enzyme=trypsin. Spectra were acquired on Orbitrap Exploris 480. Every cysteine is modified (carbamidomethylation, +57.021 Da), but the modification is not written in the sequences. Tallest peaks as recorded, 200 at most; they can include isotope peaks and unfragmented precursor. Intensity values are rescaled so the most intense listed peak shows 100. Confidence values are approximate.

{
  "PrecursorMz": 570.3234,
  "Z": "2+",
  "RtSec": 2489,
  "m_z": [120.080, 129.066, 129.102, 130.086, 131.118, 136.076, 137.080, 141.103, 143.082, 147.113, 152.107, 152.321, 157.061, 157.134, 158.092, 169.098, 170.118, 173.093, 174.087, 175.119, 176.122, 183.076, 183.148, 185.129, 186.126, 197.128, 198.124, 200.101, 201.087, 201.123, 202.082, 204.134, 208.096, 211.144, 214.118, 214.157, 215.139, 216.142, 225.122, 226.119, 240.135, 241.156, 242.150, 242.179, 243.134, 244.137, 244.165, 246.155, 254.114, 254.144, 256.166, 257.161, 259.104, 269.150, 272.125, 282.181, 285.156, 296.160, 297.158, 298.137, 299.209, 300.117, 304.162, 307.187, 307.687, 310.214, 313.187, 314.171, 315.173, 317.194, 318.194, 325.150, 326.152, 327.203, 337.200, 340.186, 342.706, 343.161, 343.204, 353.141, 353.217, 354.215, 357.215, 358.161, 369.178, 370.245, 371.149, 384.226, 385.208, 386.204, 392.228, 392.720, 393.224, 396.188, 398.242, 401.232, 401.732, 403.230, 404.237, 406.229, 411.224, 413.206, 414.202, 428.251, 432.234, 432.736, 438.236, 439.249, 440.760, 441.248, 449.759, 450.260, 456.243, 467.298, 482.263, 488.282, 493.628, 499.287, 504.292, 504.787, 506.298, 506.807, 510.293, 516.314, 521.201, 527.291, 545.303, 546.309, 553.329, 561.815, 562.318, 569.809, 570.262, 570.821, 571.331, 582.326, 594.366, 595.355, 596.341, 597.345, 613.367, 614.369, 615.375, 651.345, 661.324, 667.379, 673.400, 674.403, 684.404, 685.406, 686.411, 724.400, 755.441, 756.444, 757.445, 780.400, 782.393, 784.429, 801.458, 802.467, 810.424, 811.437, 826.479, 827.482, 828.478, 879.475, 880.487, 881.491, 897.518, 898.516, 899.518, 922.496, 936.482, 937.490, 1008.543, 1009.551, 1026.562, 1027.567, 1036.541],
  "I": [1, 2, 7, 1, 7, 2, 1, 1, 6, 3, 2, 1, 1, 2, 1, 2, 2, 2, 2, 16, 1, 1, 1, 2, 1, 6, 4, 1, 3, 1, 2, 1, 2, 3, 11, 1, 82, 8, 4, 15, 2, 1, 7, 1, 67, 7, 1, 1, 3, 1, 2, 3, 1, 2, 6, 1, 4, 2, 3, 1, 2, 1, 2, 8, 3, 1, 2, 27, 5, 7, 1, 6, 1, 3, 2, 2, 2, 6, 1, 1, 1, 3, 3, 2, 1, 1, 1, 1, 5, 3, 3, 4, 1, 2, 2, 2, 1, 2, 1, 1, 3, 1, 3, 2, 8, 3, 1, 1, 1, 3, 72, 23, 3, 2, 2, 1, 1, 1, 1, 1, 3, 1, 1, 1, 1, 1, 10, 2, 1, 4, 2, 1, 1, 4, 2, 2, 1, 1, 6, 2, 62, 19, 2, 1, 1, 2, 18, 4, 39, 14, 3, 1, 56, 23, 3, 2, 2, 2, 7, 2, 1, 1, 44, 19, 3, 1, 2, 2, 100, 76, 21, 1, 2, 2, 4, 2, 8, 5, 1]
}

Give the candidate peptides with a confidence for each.
LQ[Deamidated]AAAAPLVER
ID confidence: 99%
Close rivals: none in contention

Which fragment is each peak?
141.103: internal AP-CO, 143.082: internal AA, 158.092: y1-NH3, 169.098: internal AP, 173.093: internal Q[Deamidated]A-CO, 175.119: y1, 176.122: y1 isotope, 183.148: internal PL-CO, 201.087: internal Q[Deamidated]A, 211.144: internal PL, 214.118: internal AAA, 215.139: a2, 216.142: a2 isotope, 225.122: b2-H2O, 240.135: internal AAP, 243.134: b2, 244.137: b2 isotope, 272.125: internal Q[Deamidated]AA, 282.181: internal APL, 285.156: internal AAAA, 296.160: b3-H2O, 304.162: y2, 307.187: y5²⁺, 307.687: y5²⁺ isotope, 310.214: internal PLV, 314.171: b3, 315.173: b3 isotope, 342.706: y6²⁺, 343.161: internal Q[Deamidated]AAA, 353.217: internal AAPL, 357.215: a4, 385.208: b4, 386.204: y3-NH3, 403.230: y3, 404.237: y3 isotope, 428.251: a5, 438.236: b5-H2O, 456.243: b5, 499.287: y4-NH3, 516.314: y4, 561.815: prec-NH3²⁺, 562.318: prec-NH3²⁺ isotope, 595.355: y5-H2O, 596.341: y5-NH3, 597.345: y5-NH3 isotope, 613.367: y5, 614.369: y5 isotope, 615.375: y5 2nd isotope, 667.379: y6-NH3, 684.404: y6, 685.406: y6 isotope, 686.411: y6 2nd isotope, 755.441: y7, 756.444: y7 isotope, 757.445: y7 2nd isotope, 826.479: y8, 827.482: y8 isotope, 828.478: y8 2nd isotope, 880.487: y9-NH3, 881.491: y9-NH3 isotope, 897.518: y9, 898.516: y9 isotope, 899.518: y9 2nd isotope, 1008.543: y10-H2O, 1009.551: y10-H2O isotope, 1026.562: y10, 1027.567: y10 isotope

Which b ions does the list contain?
b2, b3, b4 and b5.

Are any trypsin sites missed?
No missed cleavages.